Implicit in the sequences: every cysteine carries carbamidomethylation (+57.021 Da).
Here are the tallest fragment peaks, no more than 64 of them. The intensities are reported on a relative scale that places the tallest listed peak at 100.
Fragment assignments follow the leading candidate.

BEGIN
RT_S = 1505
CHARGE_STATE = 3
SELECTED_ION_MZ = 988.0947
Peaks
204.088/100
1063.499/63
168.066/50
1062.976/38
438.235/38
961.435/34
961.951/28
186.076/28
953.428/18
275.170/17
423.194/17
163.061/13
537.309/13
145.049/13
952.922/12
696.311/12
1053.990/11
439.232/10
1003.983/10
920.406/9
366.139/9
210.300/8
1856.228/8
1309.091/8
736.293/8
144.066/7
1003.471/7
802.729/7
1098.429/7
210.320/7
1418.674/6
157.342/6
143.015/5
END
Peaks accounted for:
275.170: y3
438.235: y4
537.309: y5
423.194: b4
696.311: b6
1098.429: b9
144.066: HexNAc fragment oxonium
168.066: HexNAc-2H2O oxonium
186.076: HexNAc-H2O oxonium
204.088: HexNAc oxonium
366.139: HexHexNAc oxonium
961.435: Y0++
1062.976: Y1++
Top candidate: DGIHCLQCNSSLVYGAK plus an N-glycan near 1038 Da; its composition is open, taking the precursor as the M+2 isotope peak, highly likely

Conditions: In terms of species, the sample is from Homo sapiens. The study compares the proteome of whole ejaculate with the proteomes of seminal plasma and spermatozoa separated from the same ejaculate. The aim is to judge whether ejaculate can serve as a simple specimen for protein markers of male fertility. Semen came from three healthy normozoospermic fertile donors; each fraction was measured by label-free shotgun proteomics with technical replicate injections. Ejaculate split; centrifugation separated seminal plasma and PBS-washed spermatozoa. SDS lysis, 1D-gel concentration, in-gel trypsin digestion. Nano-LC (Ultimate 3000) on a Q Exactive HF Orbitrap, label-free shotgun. Sample conditions: material: spermatozoa; clinical group: healthy normozoospermic fertile. Proteolysis: trypsin. Analysis was carried out on Q Exactive HF.